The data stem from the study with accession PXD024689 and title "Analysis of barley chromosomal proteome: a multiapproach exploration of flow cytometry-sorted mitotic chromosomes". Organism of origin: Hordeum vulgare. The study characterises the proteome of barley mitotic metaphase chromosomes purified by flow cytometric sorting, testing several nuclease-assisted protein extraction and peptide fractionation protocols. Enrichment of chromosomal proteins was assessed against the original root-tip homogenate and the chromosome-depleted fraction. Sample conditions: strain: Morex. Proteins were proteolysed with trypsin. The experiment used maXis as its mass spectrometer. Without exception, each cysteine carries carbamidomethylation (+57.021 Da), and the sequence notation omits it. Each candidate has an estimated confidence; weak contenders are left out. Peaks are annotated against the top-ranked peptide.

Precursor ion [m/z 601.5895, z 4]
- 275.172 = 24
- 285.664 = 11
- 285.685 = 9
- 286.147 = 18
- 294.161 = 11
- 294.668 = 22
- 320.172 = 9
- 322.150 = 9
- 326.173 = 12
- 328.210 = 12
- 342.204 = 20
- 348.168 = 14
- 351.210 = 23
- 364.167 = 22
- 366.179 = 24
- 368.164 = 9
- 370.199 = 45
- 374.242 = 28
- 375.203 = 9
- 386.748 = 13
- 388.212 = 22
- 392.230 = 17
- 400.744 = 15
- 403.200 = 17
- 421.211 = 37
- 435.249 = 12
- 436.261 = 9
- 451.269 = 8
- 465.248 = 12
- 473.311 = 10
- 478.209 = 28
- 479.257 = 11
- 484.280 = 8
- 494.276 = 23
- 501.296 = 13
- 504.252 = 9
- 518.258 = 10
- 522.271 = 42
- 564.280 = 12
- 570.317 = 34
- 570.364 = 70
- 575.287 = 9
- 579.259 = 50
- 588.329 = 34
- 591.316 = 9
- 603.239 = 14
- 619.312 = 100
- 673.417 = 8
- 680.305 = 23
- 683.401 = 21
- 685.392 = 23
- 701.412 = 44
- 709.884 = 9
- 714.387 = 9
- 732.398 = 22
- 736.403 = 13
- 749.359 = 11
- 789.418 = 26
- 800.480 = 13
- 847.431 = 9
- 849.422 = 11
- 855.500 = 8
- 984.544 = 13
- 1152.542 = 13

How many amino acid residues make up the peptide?
It has 23 residues.

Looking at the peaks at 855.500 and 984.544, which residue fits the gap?
Measured gap 129.044 versus residue mass 129.043: a match to glutamate (E).

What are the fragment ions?
275.172	y3 +AGK
374.242	y4 +V
473.311	y5 +V
570.364	y6 +P
285.685	y6^2
685.392	y7 +D
855.500	y9 +AV
984.544	y10 +E
709.884	y14^2
388.212	b3 +HIH
501.296	b4 +L
588.329	b5 +S
294.668	b5^2
701.412	b6 +L
351.210	b6^2
800.480	b7 +V
400.744	b7^2
436.261	b8^2 +A
370.199	b3-H2O
570.317	b5-H2O
285.664	b5-H2O^2
683.401	b6-H2O
342.204	b6-H2O^2
484.280	b9-H2O^2
673.417	a6
322.150	internal PSH
451.269	internal IHLS
564.280	internal PSHLE

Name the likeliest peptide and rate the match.
HIHLSLVANPSHLEAVDPVVAGK
Conf.: 99%

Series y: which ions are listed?
y3, y4, y5, y6, y7, y9, y10 and y14.

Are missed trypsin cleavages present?
No missed cleavages.

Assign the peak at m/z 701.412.
m/z 701.412 represents b6, namely the first 6 residues (HIHLSL), charge 1+.

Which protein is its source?
2-oxoglutarate dehydrogenase, mitochondrial (LOC123426549, A0A8I6X6X4), residues 349 to 371 (not unique: other genes encoding it, 1).